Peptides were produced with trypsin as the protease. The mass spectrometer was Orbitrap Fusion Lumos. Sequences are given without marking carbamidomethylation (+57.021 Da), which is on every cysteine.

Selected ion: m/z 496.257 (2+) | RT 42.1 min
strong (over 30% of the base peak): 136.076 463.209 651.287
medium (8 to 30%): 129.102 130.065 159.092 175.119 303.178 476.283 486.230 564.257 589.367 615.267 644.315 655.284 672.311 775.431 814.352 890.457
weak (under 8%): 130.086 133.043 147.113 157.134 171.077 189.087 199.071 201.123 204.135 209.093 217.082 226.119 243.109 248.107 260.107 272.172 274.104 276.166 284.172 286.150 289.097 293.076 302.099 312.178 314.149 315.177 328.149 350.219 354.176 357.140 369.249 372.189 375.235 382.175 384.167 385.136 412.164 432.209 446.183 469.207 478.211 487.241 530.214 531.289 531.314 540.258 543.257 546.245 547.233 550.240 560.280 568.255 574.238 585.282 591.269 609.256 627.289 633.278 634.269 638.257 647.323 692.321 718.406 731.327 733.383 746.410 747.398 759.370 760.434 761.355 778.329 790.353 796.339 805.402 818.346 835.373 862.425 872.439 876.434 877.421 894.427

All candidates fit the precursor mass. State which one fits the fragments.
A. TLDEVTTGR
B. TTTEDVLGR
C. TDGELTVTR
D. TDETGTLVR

C fits best. For the b and y ions, the match counts are 2 for A, 2 for B, 10 for C and 4 for D.

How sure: near certain, 99%
Fragment assignments:
175.119 → y1
276.166 → y2
375.235 → y3
476.283 → y4
589.367 → y5
718.406 → y6
775.431 → y7
890.457 → y8
217.082 → b2
274.104 → b3
199.071 → b2-H2O
385.136 → b4-H2O
189.087 → a2